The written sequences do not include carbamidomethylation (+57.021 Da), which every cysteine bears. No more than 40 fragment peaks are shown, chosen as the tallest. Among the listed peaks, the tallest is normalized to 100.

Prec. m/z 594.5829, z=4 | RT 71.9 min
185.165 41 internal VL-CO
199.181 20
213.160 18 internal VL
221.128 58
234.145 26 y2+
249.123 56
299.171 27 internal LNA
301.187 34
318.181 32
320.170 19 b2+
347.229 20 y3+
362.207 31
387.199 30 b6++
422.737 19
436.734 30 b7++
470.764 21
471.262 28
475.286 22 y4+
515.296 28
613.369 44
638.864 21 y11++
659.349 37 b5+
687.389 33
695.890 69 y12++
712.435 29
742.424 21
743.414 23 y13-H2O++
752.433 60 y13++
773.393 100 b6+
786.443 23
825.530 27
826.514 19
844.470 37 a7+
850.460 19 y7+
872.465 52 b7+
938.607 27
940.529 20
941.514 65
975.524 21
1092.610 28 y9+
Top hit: YRPLENVLNAINKDFIQLSK
Estimated probability: 0.99
Close rivals: none close
Precursor mass error: +0.7 ppm
Explained intensity: 51%
Cleavages seen: 11 of 19
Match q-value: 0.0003
Order not shown by the fragments: Y1-R2, P3-E5, A10-I11, N12-K13, D14-I16, S19-K20

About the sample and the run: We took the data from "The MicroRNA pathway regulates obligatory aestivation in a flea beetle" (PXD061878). The sample under study is from Psylliodes chrysocephalus. Sample details: material: whole body, adult females (pool of 4). The digestion used trypsin. The measurements used Q Exactive as the mass spectrometer and HCD for fragmentation.